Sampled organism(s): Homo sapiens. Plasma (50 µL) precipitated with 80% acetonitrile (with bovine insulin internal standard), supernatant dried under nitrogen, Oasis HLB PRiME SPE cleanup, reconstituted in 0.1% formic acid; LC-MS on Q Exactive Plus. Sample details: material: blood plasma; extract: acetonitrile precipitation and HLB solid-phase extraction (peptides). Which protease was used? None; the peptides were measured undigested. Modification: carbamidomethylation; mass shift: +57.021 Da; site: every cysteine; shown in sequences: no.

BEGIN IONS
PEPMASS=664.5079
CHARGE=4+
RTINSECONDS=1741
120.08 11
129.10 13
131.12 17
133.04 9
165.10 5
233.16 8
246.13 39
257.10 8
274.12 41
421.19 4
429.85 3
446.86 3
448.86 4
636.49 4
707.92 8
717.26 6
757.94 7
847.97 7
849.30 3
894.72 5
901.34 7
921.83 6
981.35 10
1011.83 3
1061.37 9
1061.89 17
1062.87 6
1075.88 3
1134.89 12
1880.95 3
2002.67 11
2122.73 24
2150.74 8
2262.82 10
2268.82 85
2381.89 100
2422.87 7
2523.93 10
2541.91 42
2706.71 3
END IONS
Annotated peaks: 120.08 is Imm-F, 133.04 is Imm-C(cam), 246.13 is a_2+, 274.12 is b_2+, 421.19 is int. CIF, 429.85 is y_10+++, 707.92 is y_16+++, 847.97 is y_19+++, 901.34 is y_14++, 981.35 is y_15++, 1061.37 is y_16++, 1134.89 is y_17++, 2268.82 is y_17+, 2381.89 is y_18+, 2541.91 is y_19+
Match: ICIFCCGCCHRSKCGMCCKT
How sure: strong
Modified residues: only the fixed ones
Calculated mass: 2654.0054 Da
Mass error: -1.1 ppm
Bond coverage: 7 of 19
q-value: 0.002
From protein: Hepcidin (HAMP, P81172)
Measured neutral mass: 2654.002 Da
Order not shown by the fragments: G7-H10, R11-T20